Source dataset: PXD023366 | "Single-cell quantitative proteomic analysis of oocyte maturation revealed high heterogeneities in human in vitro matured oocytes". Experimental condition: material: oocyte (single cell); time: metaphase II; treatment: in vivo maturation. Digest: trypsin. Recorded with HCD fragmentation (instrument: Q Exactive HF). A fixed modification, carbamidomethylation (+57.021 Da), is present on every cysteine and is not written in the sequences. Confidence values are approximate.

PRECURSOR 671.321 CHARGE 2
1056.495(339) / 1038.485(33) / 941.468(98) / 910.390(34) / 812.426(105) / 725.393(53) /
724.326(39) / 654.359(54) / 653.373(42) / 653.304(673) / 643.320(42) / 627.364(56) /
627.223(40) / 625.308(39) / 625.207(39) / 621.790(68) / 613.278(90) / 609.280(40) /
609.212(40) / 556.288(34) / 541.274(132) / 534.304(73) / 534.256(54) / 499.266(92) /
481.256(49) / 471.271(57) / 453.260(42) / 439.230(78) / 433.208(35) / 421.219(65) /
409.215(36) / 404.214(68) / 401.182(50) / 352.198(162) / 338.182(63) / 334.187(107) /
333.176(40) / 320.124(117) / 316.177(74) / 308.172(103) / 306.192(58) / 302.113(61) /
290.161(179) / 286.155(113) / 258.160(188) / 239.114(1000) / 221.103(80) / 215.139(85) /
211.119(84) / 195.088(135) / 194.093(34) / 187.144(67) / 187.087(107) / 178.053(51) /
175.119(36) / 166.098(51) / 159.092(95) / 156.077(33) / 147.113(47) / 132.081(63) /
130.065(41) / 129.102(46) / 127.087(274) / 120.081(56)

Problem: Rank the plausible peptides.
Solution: VWDESALHAGEK [90%]

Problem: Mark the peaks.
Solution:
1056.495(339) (y10) / 1038.485(33) (y10-18) / 941.468(98) (y9) / 910.390(34) (unknown) / 812.426(105) (y8) / 725.393(53) (y7) /
724.326(39) (unknown) / 654.359(54) (y6) / 653.373(42) (unknown) / 653.304(673) (unknown) / 643.320(42) (unknown) / 627.364(56) (unknown) /
627.223(40) (unknown) / 625.308(39) (unknown) / 625.207(39) (unknown) / 621.790(68) (y11(2+)) / 613.278(90) (y11-17(2+)) / 609.280(40) (unknown) /
609.212(40) (unknown) / 556.288(34) (unknown) / 541.274(132) (y5) / 534.304(73) (unknown) / 534.256(54) (unknown) / 499.266(92) (unknown) /
481.256(49) (unknown) / 471.271(57) (unknown) / 453.260(42) (unknown) / 439.230(78) (unknown) / 433.208(35) (unknown) / 421.219(65) (unknown) /
409.215(36) (unknown) / 404.214(68) (y4) / 401.182(50) (b3) / 352.198(162) (unknown) / 338.182(63) (unknown) / 334.187(107) (unknown) /
333.176(40) (y3) / 320.124(117) (unknown) / 316.177(74) (unknown) / 308.172(103) (unknown) / 306.192(58) (unknown) / 302.113(61) (unknown) /
290.161(179) (unknown) / 286.155(113) (b2) / 258.160(188) (a2) / 239.114(1000) (unknown) / 221.103(80) (unknown) / 215.139(85) (unknown) /
211.119(84) (unknown) / 195.088(135) (unknown) / 194.093(34) (unknown) / 187.144(67) (unknown) / 187.087(107) (unknown) / 178.053(51) (unknown) /
175.119(36) (unknown) / 166.098(51) (unknown) / 159.092(95) (imm(W)) / 156.077(33) (unknown) / 147.113(47) (y1) / 132.081(63) (unknown) /
130.065(41) (unknown) / 129.102(46) (y1-18) / 127.087(274) (unknown) / 120.081(56) (unknown)

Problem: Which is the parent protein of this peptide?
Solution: Transducin-like enhancer protein 7 (TLE7, A0A1W2PR48), residues 183 to 194.

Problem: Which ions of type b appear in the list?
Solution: b2 and b3.

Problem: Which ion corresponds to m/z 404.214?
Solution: At m/z 404.214 the ion is y4, which denotes the last 4 residues (AGEK), charge 1+.